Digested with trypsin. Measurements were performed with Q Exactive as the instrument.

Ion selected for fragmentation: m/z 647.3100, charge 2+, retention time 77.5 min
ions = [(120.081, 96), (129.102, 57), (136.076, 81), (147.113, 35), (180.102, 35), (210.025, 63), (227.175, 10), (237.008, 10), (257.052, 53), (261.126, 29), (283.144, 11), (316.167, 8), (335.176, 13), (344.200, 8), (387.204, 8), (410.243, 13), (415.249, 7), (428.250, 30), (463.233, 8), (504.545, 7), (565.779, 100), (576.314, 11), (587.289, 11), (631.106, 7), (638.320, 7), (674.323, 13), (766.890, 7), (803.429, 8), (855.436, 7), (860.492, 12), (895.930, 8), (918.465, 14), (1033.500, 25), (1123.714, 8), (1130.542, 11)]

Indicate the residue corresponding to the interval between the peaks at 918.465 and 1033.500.
The gap equals 115.035 and corresponds to aspartate (D), which has a residue mass of 115.027.

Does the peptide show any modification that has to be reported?
None to report.

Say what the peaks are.
129.102 y1-H2O, 136.076 Y immonium, 147.113 y1, 261.126 b2, 335.176 y3, 463.233 y4, 565.779 y10++, 576.314 y5, 803.429 y7, 918.465 y8, 1033.500 y9, 1130.542 y10

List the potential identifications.
YPDDQVLQGMK - confident

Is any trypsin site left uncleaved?
No, none.

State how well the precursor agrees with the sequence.
By calculation the m/z is 647.3108, which means an error of -1.3 ppm.

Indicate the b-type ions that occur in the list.
b2.